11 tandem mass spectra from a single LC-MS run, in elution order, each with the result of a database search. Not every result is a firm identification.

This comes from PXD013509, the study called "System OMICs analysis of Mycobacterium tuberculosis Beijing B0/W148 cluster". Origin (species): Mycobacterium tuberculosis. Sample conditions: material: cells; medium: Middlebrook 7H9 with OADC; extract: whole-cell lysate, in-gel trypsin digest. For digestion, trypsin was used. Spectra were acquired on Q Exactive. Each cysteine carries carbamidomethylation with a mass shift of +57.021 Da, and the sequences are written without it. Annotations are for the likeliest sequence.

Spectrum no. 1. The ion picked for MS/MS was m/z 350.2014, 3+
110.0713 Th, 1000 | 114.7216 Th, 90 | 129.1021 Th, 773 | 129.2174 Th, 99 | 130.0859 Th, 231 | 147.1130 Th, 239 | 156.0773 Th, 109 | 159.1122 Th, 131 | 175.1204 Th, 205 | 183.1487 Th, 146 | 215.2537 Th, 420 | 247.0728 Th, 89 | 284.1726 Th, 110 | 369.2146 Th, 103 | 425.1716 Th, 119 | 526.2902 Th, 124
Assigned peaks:
ion	m/z
H immonium	110.0713
y1-H2O	129.1021
y1-NH3	130.0859
y1	147.1130
y2	284.1726
b4-NH3	369.2146
y4	526.2902
Suggested sequence: KVSAHELHK
Reliability: highly likely
Lower-ranked matches: none close
Protein's organism: Mycobacterium tuberculosis

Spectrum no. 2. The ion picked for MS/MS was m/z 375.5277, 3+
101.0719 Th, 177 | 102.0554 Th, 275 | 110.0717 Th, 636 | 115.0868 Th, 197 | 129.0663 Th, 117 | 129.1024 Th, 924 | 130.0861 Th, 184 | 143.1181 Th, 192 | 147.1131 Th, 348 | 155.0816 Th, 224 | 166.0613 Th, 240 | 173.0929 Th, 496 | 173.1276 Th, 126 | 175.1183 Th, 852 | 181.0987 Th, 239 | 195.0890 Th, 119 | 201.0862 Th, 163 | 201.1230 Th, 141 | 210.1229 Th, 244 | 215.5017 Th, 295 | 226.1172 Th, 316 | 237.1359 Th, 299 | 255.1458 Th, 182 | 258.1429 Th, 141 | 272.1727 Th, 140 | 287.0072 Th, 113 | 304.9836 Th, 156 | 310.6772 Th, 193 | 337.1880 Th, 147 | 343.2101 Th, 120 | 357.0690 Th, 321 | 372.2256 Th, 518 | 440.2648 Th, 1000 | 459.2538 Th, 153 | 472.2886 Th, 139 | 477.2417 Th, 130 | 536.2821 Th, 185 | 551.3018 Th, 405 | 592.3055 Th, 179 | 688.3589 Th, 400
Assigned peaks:
ion	m/z
Q immonium	101.0719
E immonium	102.0554
H immonium	110.0717
y1-H2O	129.1024
y1-NH3	130.0861
y1	147.1131
a2	173.0929
b2	201.0862
y2-NH3	258.1429
y3	372.2256
y4	459.2538
y7	688.3589
Suggested sequence: AEVHGTASPQK
Reliability: almost certain
Lower-ranked matches: none close

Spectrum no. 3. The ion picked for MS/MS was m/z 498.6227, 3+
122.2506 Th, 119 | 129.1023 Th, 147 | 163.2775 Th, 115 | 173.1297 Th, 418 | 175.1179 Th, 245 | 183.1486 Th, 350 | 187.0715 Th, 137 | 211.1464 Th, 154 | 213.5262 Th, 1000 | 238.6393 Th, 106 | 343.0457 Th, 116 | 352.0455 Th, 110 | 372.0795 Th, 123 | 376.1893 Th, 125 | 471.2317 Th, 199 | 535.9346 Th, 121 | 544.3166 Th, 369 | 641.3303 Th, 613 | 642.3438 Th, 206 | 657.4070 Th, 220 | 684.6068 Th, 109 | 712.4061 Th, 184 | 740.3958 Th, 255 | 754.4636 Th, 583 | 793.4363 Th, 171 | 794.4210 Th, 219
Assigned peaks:
ion	m/z
y1	175.1179
b4	471.2317
y5	544.3166
b6	641.3303
y6	657.4070
a7	712.4061
b7	740.3958
y7	754.4636
Suggested sequence: RADQLGVPLAQIGR
Reliability: highly likely
Lower-ranked matches: none close

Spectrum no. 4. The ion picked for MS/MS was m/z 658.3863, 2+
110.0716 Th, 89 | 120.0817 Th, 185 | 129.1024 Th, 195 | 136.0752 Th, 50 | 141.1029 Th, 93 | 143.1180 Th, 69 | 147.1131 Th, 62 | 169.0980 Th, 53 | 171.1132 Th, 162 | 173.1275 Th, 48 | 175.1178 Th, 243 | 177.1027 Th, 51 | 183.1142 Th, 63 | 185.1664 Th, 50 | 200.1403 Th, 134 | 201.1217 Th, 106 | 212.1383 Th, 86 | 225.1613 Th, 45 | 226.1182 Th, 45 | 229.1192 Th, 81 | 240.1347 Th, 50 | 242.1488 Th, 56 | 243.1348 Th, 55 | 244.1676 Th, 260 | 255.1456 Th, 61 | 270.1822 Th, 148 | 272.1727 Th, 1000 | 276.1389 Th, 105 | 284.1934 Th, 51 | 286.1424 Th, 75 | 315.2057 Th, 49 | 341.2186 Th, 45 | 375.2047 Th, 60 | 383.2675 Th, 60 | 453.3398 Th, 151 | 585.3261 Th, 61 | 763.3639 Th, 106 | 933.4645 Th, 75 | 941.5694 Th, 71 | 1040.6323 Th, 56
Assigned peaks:
ion	m/z
y1-H2O	129.1024
y1	147.1131
b2-CH4SO	212.1383
y2	244.1676
b2	276.1389
b3	375.2047
b11++	585.3261
y9	941.5694
y10	1040.6323
Suggested sequence: M(ox)KVSALLEALPK
Reliability: highly likely
Lower-ranked matches: none close
Protein's organism: Mycobacterium tuberculosis

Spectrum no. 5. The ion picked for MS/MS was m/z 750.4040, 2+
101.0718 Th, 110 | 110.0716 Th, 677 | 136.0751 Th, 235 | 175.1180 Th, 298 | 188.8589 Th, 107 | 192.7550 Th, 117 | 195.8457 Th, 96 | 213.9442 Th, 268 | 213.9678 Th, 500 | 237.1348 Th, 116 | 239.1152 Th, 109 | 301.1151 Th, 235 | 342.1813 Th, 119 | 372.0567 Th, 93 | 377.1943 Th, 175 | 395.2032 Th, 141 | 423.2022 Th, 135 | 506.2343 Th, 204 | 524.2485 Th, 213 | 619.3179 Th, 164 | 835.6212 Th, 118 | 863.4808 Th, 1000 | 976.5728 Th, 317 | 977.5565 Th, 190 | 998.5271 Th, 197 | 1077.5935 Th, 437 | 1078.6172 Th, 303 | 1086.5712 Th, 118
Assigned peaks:
ion	m/z
H immonium	110.0716
Y immonium	136.0751
y1	175.1180
internal VH	237.1348
internal HT	239.1152
a4	395.2032
b4	423.2022
b5-H2O	506.2343
b5	524.2485
b6-H2O	619.3179
y7	863.4808
y8	976.5728
y9	1077.5935
Suggested sequence: EGVHTLPMLYALR
Reliability: highly likely
Lower-ranked matches: none close
Protein's organism: Mycobacterium tuberculosis

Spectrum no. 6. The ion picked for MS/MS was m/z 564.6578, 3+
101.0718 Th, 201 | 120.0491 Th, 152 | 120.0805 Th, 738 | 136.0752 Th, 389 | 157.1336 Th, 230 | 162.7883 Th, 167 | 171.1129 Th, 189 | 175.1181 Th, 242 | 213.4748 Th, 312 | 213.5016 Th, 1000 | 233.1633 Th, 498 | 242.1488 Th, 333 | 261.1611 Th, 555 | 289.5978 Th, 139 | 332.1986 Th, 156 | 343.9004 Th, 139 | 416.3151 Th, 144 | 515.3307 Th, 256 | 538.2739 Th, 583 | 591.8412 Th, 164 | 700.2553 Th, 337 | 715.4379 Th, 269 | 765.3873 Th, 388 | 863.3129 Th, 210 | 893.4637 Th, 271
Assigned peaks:
ion	m/z
Q immonium	101.0718
F immonium	120.0805
internal IG	171.1129
y1	175.1181
a2	233.1633
internal LQ	242.1488
b2	261.1611
b3	332.1986
y4	538.2739
y8	893.4637
Suggested sequence: LFAIGLALQGAVPHER
Reliability: highly likely
Lower-ranked matches: none close
Protein's organism: Mycobacterium tuberculosis

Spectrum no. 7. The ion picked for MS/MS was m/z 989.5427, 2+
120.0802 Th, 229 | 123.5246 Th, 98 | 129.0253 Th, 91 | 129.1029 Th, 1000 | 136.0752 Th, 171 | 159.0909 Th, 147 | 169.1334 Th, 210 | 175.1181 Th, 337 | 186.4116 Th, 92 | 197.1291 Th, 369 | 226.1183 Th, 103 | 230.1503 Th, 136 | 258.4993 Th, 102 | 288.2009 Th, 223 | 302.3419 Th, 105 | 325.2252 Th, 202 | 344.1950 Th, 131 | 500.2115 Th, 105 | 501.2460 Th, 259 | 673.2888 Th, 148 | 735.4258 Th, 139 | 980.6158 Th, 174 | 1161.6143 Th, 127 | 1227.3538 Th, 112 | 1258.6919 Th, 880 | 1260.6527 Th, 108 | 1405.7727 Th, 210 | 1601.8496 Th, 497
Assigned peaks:
ion	m/z
F immonium	120.0802
W immonium	159.0909
y1	175.1181
internal PVF	344.1950
y10	1161.6143
y11	1258.6919
y12	1405.7727
y14	1601.8496
Suggested sequence: FTKPVFPGETLSTVIWR
Reliability: highly likely
Lower-ranked matches: none close
Protein's organism: Mycobacterium tuberculosis

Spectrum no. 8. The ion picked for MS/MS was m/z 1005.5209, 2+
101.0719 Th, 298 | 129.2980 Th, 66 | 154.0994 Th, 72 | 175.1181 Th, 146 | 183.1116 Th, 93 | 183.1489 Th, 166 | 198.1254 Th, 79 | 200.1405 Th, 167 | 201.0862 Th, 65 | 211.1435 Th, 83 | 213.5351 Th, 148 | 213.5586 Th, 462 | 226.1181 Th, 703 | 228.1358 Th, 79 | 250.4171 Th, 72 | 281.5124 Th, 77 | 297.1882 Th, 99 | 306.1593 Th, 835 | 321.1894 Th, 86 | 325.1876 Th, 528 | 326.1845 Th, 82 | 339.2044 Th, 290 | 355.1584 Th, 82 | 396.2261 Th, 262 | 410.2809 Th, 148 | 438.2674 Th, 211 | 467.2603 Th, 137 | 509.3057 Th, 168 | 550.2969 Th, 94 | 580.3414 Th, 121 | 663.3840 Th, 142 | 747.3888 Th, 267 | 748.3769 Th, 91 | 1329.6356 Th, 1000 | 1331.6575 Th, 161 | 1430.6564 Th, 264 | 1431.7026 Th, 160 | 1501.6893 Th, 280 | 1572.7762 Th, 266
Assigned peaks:
ion	m/z
Q immonium	101.0719
y1	175.1181
a2	183.1489
b2	211.1435
internal PQ	226.1181
y2	306.1593
b3-H2O	321.1894
internal PQV	325.1876
b3	339.2044
internal PEQ	355.1584
b4	438.2674
internal PQVAA	467.2603
b5	509.3057
b6	580.3414
b7-H2O	663.3840
y7	747.3888
y12	1329.6356
y15	1572.7762
Suggested sequence: LPQVAATPEQIDALAADMR
Reliability: almost certain
Lower-ranked matches: none close
Protein's organism: Mycobacterium tuberculosis

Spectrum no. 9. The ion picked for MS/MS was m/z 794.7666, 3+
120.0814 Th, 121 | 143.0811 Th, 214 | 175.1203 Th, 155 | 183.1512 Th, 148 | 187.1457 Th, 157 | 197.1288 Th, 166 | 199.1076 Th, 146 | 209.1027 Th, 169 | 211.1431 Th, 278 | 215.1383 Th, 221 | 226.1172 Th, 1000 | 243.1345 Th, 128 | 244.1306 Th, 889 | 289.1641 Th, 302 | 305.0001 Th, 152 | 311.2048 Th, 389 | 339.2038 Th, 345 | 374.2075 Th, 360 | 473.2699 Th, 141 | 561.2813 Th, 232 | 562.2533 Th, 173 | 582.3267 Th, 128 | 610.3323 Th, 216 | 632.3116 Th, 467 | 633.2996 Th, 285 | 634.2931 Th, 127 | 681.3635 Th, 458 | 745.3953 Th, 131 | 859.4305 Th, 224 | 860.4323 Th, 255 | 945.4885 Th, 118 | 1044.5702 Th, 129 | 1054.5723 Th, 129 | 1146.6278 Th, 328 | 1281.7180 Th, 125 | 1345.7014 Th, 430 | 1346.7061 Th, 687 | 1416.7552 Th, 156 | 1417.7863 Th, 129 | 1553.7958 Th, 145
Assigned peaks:
ion	m/z
b2	143.0811
y1	175.1203
internal LP-CO	183.1512
internal TL-CO	187.1457
internal TL-H2O	197.1288
internal HA	209.1027
internal LP	211.1431
internal TL	215.1383
b3-H2O	226.1172
b3	244.1306
y2	289.1641
b4-H2O	339.2038
internal PIY	374.2075
y5	561.2813
internal PIYVH	610.3323
y6	632.3116
y7	745.3953
y8	859.4305
y12	1345.7014
y12 13C	1346.7061
y13	1416.7552
y14	1553.7958
Suggested sequence: AATLPIYVHAPYLINLASANNR
Reliability: almost certain
Lower-ranked matches: none close
Protein's organism: Mycobacterium tuberculosis

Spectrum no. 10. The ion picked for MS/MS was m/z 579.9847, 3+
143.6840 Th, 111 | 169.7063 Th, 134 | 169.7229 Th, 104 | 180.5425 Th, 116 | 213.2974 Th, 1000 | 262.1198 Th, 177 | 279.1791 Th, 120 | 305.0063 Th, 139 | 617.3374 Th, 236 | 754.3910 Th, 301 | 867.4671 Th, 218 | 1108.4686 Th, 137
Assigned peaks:
ion	m/z
y6	617.3374
y7	754.3910
y8	867.4671
Suggested sequence: VGTFNPAALLHGSQGIR
Reliability: about even
Lower-ranked matches: none close

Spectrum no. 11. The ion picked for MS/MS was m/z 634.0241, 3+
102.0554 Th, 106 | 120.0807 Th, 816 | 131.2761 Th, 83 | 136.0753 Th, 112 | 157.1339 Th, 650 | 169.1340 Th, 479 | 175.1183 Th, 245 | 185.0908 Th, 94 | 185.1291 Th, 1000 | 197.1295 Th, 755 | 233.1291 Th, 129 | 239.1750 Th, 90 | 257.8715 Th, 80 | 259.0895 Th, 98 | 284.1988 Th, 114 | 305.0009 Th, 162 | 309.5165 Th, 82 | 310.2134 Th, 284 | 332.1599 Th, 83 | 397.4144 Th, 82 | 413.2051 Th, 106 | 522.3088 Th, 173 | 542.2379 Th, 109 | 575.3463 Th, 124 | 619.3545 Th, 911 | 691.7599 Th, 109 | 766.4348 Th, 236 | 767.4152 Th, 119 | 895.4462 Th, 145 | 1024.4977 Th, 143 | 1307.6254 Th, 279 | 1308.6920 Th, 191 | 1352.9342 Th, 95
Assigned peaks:
ion	m/z
E immonium	102.0554
F immonium	120.0807
Y immonium	136.0753
a2	157.1339
internal VP-CO	169.1340
y1	175.1183
internal PS	185.0908
b2	185.1291
internal VP	197.1295
b3	284.1988
internal LVP	310.2134
internal PYA	332.1599
internal PSVE	413.2051
y4	522.3088
y5	619.3545
y6	766.4348
y8	1024.4977
Suggested sequence: ALVPVLPSVEEFPYAIR
Reliability: highly likely
Lower-ranked matches: none close
Protein's organism: Mycobacterium tuberculosis